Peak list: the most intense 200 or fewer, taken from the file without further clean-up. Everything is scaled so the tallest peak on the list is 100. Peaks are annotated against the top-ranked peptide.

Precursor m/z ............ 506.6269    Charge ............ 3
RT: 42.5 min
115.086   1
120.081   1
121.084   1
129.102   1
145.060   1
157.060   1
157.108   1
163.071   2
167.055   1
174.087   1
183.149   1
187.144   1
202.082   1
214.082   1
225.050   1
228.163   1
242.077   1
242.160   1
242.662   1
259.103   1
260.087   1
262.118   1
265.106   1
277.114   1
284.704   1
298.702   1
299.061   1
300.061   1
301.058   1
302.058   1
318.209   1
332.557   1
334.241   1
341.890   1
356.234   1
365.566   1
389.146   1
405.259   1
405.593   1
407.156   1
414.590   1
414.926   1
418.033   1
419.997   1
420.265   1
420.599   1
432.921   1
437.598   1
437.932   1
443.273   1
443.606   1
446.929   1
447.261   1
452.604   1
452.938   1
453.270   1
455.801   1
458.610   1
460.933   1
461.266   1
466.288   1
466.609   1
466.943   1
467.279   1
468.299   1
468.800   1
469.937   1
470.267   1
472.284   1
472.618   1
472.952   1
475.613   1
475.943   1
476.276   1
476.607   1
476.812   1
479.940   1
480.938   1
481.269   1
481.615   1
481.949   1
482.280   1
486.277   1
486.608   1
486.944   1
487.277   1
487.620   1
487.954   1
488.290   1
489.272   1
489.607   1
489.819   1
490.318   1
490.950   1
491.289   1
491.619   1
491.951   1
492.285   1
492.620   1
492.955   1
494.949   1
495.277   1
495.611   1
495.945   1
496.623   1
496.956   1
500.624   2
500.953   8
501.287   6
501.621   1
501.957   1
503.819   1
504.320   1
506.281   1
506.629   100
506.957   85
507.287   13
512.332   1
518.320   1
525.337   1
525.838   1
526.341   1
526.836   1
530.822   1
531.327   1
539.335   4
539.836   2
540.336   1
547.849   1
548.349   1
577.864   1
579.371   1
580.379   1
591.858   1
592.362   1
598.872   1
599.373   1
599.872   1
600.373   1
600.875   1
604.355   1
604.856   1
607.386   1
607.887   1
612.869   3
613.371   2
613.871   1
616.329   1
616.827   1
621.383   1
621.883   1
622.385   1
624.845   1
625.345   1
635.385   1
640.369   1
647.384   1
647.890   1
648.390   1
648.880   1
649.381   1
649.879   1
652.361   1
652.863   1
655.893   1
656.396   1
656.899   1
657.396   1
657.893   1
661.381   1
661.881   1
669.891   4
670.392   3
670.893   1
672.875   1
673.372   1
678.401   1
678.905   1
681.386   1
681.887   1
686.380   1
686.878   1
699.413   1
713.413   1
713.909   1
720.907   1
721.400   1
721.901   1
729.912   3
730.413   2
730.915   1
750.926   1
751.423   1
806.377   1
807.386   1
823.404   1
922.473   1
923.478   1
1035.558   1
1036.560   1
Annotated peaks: [(506.63, "prec 3+"), (500.95, "prec-NH3 3+"), (501.29, "prec-NH3 3+ isotope"), (669.89, "b12-NH3 2+"), (539.34, "b10-NH3 2+"), (612.87, "b11-NH3 2+"), (670.39, "b12-NH3 2+ isotope"), (613.37, "b11-NH3 2+ isotope"), (539.84, "b10-NH3 2+ isotope"), (163.07, "y2"), (500.62, "prec-H2O 3+"), (242.16, "b4 2+"), (120.08, "immonium F"), (501.62, "prec-NH3 3+ 2nd isotope"), (503.82, "b9-NH3 2+"), (681.39, "y13 2+"), (678.40, "b12 2+"), (621.38, "b11 2+"), (1035.56, "y10"), (504.32, "b9-NH3 2+ isotope"), (670.89, "b12-NH3 2+ 2nd isotope"), (681.89, "y13 2+ isotope"), (621.88, "b11 2+ isotope"), (678.91, "b12 2+ isotope"), (260.09, "y3-NH3"), (468.30, "b8-NH3 2+"), (613.87, "b11-NH3 2+ 2nd isotope"), (579.37, "b5-NH3"), (922.47, "y9"), (1036.56, "y10 isotope"), (242.66, "b4 2+ isotope"), (540.34, "b10-NH3 2+ 2nd isotope"), (624.85, "y12 2+"), (202.08, "internal-NS"), (466.29, "b4-NH3"), (262.12, "internal-FN"), (806.38, "y8-NH3"), (145.06, "y2-H2O"), (468.80, "b8-NH3 2+ isotope"), (277.11, "y3"), (823.40, "y8"), (476.81, "b8 2+"), (407.16, "y4-NH3"), (259.10, "y3-H2O"), (625.35, "y12 2+ isotope"), (547.85, "b10 2+"), (672.88, "y13-NH3 2+"), (673.37, "y13-NH3 2+ isotope"), (298.70, "b5 2+"), (501.96, "prec-NH3 3+ 3rd isotope"), (713.91, "b13-NH3 2+ isotope"), (616.33, "y12-NH3 2+"), (713.41, "b13-NH3 2+"), (923.48, "y9 isotope"), (622.39, "b11 2+ 2nd isotope"), (580.38, "b5-NH3 isotope"), (512.33, "b9 2+"), (616.83, "y12-NH3 2+ isotope"), (121.08, "immonium F isotope"), (548.35, "b10 2+ isotope"), (807.39, "y8-NH3 isotope"), (174.09, "internal-NS-CO")]
What it could be:
  RIGRLVTRAAFNSG [very high]
Molecular formula: C65H112N24O18 | Intensity explained: 51% | Backbone bonds with an ion: 10 of 13 | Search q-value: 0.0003 | Protein: Glyceraldehyde-3-phosphate dehydrogenase (GAPDH, P04406) | Location: 13-26 | Taxon: Homo sapiens | Neutral mass: 1516.859 Da | Order not shown by the fragments: G3-R4, T7-R8, S13-G14

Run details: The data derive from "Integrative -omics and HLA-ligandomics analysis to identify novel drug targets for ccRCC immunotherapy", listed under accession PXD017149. Sample: Homo sapiens. Sample details: material: tumor tissue; clinical group: clear cell renal cell carcinoma; extract: HLA class II peptides (Tü39 and L243 immunoprecipitation). Keep in mind that nobody digested this sample with a protease before measuring it. The instrument was LTQ Orbitrap, and the fragmentation method was HCD.